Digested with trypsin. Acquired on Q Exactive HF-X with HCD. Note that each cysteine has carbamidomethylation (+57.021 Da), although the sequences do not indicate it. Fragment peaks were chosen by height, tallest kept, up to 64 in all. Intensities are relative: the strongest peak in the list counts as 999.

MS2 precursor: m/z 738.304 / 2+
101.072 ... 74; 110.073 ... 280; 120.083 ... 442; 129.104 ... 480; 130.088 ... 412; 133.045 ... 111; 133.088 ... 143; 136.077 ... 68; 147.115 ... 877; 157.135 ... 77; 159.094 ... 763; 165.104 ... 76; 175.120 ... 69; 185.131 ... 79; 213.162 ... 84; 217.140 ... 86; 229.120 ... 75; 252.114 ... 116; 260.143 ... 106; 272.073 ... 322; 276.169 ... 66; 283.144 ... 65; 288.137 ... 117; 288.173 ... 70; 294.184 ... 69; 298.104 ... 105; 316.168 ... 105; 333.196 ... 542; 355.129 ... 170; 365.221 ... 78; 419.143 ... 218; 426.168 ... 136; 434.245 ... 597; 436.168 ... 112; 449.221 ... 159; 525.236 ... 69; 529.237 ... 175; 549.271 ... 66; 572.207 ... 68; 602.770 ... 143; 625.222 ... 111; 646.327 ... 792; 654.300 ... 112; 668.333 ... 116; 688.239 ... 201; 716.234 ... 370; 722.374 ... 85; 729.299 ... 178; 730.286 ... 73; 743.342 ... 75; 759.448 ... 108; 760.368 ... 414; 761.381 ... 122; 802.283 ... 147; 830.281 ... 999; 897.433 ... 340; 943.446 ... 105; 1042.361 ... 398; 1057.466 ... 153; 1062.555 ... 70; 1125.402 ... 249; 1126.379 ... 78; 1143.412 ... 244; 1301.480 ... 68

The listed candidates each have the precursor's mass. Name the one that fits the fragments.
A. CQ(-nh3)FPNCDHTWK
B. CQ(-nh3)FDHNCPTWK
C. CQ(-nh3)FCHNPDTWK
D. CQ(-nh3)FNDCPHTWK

C fits best. In terms of matched b and y ions, the counts are 11 for A, 11 for B, 18 for C and 11 for D.

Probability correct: 90%
Assignments:
147.115,y1 +K
333.196,y2 +W
434.245,y3 +T
549.271,y4 +D
646.327,y5 +P
760.368,y6 +N
897.433,y7 +H
449.221,y7^2
1057.466,y8 +C
529.237,y8^2
602.770,y9^2 +F
272.073,b2 +CQ(-nh3)
419.143,b3 +F
716.234,b5 +CH
830.281,b6 +N
1042.361,b8 +PD
1143.412,b9 +T
572.207,b9^2
129.104,y1-H2O
130.088,y1-NH3
316.168,y2-NH3
743.342,y6-NH3
1125.402,b9-H2O
1126.379,b9-NH3
133.045,a1
688.239,a5
802.283,a6
729.299,precursor-H2O^2
252.114,int. HN
260.143,int. TW-CO
288.137,int. TW
110.073,imm H
120.083,imm F
159.094,imm W